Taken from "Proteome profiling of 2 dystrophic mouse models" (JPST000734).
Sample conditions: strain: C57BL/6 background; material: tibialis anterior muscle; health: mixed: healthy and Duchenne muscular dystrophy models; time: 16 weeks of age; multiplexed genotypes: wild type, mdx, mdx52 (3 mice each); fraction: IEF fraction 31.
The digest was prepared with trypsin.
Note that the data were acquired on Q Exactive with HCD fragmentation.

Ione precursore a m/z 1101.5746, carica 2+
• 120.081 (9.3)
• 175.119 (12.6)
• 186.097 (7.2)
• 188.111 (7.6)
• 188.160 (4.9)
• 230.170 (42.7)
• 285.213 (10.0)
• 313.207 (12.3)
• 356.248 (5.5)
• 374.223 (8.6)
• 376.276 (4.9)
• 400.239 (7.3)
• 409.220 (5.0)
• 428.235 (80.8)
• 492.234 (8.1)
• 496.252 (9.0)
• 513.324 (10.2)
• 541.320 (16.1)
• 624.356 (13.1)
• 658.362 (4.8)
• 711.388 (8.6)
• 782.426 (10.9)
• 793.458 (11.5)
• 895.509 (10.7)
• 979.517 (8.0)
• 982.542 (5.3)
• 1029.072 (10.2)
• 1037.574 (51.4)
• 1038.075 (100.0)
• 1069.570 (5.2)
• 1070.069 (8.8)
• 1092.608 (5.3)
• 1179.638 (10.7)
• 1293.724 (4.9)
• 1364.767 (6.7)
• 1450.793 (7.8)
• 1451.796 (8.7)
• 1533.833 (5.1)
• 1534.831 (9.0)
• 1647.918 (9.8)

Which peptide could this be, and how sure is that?
(tmt)-M(ox)DLM(ox)SALSLGELALSFSR
Confidence: confident, 99%

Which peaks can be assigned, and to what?
428.235 is b2-CH4SO, 230.170 is tag ion, 541.320 is b3-CH4SO, 175.119 is y1, 793.458 is y7, 1179.638 is y11, 120.081 is imm F, 496.252 is y4, 1534.831 is y15-CH4SO M+1, 1070.069 is precursor-CH4SO^2+ M+1, 1451.796 is y14 M+1, 492.234 is b2, 979.517 is y9, 1450.793 is y14, 1092.608 is y10, 1069.570 is precursor-CH4SO^2+, 1533.833 is y15-CH4SO, 409.220 is y3

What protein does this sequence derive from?
Trimeric intracellular cation channel type A (Tmem38a, Q3TMP8), residues 1 to 18.

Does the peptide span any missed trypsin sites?
No, none.

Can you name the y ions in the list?
y1, y3, y4, y7, y9, y10, y11 and y14.